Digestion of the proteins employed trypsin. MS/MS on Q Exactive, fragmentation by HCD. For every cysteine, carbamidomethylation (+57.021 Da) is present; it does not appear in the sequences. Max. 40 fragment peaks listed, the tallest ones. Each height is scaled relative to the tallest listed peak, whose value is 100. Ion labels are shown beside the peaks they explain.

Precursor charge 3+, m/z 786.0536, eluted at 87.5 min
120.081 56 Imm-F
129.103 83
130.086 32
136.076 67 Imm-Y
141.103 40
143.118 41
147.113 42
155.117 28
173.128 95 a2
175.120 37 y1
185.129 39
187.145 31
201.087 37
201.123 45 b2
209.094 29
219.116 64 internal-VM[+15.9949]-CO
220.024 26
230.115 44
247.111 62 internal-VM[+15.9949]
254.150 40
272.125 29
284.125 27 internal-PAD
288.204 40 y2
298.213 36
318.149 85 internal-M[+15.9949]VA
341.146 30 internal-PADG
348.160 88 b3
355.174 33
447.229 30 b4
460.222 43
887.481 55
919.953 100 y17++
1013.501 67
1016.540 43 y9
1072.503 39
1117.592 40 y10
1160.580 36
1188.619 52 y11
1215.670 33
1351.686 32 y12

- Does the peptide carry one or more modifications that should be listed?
  Yes. Modification entry: oxidation on M3.

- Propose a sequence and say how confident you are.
  * TVM[+15.9949]VAPADGFYATEGLGKDEIR: confident, 99%

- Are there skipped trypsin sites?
  1 (after K18).